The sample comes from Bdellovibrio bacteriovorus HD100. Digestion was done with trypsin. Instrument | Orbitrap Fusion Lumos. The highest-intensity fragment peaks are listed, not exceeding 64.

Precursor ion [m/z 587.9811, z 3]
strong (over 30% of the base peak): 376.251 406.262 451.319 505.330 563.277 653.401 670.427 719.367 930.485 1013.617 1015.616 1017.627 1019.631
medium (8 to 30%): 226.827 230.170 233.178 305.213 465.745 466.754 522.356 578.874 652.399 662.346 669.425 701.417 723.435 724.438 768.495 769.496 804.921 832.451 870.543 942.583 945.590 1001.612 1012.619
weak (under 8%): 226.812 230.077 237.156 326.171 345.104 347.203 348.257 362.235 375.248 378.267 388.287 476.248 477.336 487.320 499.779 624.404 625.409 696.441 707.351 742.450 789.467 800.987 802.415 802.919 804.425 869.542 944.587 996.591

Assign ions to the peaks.
347.203: y3 +ATR
476.248: y4 +E
563.277: y5 +S
662.346: y6 +V
719.367: y7 +G
832.451: y8 +I
376.251: b1 +[+304.2071]-A
701.417: b4 +PLD
930.485: b6 +ND
348.257: a1
326.171: PLD internal
345.104: DND internal
305.213: intact tag

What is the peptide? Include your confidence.
[+304.2071]-APLDNDIGVSEATR [99%]